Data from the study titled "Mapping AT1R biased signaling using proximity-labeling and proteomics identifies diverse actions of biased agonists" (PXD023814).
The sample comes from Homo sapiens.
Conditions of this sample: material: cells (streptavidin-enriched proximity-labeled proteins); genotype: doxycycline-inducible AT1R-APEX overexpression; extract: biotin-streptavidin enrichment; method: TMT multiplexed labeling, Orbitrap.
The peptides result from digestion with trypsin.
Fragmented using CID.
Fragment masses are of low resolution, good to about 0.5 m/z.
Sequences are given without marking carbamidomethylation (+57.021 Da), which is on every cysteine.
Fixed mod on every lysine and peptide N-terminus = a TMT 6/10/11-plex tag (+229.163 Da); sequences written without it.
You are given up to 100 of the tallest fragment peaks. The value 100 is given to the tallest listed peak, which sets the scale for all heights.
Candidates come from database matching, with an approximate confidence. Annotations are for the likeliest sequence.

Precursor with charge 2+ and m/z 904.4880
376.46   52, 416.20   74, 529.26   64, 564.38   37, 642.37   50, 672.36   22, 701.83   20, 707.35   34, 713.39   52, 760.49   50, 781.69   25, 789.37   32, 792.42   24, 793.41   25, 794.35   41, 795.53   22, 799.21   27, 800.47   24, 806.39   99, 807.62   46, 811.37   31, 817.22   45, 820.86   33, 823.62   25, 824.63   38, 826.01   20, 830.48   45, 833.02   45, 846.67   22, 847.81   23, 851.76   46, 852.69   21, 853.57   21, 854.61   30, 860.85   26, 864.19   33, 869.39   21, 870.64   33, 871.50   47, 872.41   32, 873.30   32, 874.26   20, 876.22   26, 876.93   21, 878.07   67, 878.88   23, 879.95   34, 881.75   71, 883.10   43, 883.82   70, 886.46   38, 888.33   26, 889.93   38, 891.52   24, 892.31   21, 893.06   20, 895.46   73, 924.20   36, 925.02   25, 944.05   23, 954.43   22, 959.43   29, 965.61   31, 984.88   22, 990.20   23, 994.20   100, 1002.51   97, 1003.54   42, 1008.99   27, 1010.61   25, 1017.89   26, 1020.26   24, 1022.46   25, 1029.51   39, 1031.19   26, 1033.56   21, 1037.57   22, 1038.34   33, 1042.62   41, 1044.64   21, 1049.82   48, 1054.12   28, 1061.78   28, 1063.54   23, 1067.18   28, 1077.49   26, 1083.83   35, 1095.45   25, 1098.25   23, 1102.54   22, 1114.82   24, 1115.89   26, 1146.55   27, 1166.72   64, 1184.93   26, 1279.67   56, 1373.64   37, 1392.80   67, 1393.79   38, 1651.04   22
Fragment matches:
- y4, 564.38
- y6 +IE, 806.39
- y9 +SSD, 1095.45
- y10 +A, 1166.72
- y11 +I, 1279.67
- y12 +I, 1392.80
- b2 +AD, 416.20
- b3 +I, 529.26
- b4 +I, 642.37
- b5 +A, 713.39
- b6 +S, 800.47
- b8 +SD, 1002.51
- b11 +IEE, 1373.64
- y9-H2O, 1077.49
- b7-H2O, 869.39
- p-H2O++, 895.46
- b8 13C, 1003.54
- y12 13C, 1393.79
Possible identities:
  ADIIASSDIEEFLR (high)
PTMs: only the fixed ones
Mass error: +2.7 ppm
Bond coverage: 8 of 13
Source protein: Tyrosine-protein kinase receptor TYRO3 (TYRO3, Q06418)
Organism: Homo sapiens